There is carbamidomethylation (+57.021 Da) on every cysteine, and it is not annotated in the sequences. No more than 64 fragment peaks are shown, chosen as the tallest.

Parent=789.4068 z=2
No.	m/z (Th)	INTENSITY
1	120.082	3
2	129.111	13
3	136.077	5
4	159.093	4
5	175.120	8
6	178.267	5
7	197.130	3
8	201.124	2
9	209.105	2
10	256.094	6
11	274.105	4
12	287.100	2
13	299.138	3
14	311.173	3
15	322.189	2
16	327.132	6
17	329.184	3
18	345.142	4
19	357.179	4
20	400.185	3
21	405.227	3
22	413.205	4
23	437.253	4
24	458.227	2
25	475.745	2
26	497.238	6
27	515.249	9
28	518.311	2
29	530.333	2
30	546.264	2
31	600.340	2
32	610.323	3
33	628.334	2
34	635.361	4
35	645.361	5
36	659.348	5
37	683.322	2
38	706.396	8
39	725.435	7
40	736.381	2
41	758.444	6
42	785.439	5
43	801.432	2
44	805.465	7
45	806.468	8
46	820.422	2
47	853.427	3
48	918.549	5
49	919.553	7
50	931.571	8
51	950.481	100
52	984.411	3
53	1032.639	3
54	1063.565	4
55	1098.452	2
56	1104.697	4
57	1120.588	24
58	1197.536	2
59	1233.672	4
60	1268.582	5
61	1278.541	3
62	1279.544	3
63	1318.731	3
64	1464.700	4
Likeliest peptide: ADSALGIPGIMDVYR
Match confidence: high, 99%
Mods: none | Chemical formula: C69H112N18O22S | Monoisotopic mass: 1576.7919 Da | Mass error: +4.5 ppm | Explained intensity: 54% | Bonds covered: 9 of 14 | Protein match: Hypothetical conserved protein (RHE_CH03156, Q2K5G4) | Residues: 279-293 | Protein's organism: Rhizobium etli | Neutral mass: 1576.799 Da
Peak assignments: 136.077 (imm Y), 175.120 (y1+), 256.094 (b3-H2O+), 274.105 (b3+), 327.132 (b4-H2O+), 329.184 (int. SALG), 345.142 (b4+), 437.253 (y3+), 458.227 (b5+), 475.745 (y8++), 497.238 (b6-H2O+), 515.249 (b6+), 600.340 (a7+), 610.323 (b7-H2O+), 628.334 (b7+), 683.322 (y5+), 853.427 (y7+), 950.481 (y8+), 1063.565 (y9+), 1120.588 (y10+), 1233.672 (y11+)

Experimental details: The sample was prepared from Rhizobium etli CFN 42. Sample conditions: strain: CFN42; material: bacteroids from root nodules; setting: symbiosis with Phaseolus vulgaris; time: 18 days post-inoculation. Digestion was done with trypsin. The instrument in this experiment was LTQ; ions were fragmented by HCD.